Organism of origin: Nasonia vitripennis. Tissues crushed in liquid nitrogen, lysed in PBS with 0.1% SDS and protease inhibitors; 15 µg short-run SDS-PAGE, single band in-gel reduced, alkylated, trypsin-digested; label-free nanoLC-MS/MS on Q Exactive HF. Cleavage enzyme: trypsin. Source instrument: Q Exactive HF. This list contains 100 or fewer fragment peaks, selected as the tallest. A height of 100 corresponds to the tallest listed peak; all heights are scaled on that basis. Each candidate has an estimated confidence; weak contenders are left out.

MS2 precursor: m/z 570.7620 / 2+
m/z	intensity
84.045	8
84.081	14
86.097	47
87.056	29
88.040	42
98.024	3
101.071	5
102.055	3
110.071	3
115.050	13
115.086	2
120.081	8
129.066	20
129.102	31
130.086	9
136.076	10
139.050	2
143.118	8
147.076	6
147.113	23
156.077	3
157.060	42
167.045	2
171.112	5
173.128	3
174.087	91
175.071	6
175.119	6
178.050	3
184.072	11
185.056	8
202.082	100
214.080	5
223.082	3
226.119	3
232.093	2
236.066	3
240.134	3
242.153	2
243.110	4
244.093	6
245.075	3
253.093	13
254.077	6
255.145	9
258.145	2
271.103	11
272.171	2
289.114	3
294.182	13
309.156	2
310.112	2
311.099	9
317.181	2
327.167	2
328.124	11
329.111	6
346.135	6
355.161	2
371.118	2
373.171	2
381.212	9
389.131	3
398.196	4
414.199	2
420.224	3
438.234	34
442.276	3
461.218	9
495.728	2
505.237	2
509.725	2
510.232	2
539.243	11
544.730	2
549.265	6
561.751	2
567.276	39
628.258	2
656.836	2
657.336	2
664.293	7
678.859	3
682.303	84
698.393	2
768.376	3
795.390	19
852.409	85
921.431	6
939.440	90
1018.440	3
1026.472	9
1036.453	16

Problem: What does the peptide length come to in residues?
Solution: 11 residues.

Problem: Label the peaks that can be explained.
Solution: [(84.045, "imm E-H2O"), (84.081, "imm K-NH3"), (86.097, "imm L/I"), (87.056, "a1+"), (88.040, "imm D"), (102.055, "imm E"), (120.081, "imm F"), (129.102, "y1-H2O+"), (130.086, "y1-NH3+"), (143.118, "GI-CO internal"), (147.076, "SS-CO internal"), (147.113, "y1+"), (157.060, "SS-H2O internal"), (171.112, "GI internal"), (174.087, "a2+"), (175.071, "SS internal"), (184.072, "b2-H2O+"), (185.056, "b2-NH3+"), (202.082, "b2+"), (214.080, "SSG-H2O internal"), (232.093, "SSG internal"), (240.134, "SGI-H2O internal"), (245.075, "DE internal"), (258.145, "SGI internal"), (271.103, "b3-H2O+"), (289.114, "b3+"), (294.182, "y2+"), (328.124, "b4-H2O+"), (329.111, "b4-NH3+"), (346.135, "b4+"), (373.171, "SGID internal"), (381.212, "y3+"), (389.131, "DEGS internal"), (398.196, "y7++"), (420.224, "y4-H2O+"), (438.234, "y4+"), (461.218, "y9-H2O++"), (549.265, "y5-H2O+"), (561.751, "parent-H2O++"), (567.276, "y5+"), (664.293, "y6-H2O+"), (682.303, "y6+"), (795.390, "y7+"), (852.409, "y8+"), (921.431, "y9-H2O+"), (939.440, "y9+"), (1026.472, "y10+")]

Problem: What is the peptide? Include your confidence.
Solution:
1. NSSGIDEGSFK (firm)

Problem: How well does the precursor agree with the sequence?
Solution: The expected m/z is 570.7620, making the error 0.0 ppm.

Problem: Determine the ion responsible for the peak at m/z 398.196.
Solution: Assignment for m/z 398.196: y7++, i.e. the last 7 residues (IDEGSFK), charge 2+.

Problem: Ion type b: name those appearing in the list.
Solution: b2, b3 and b4.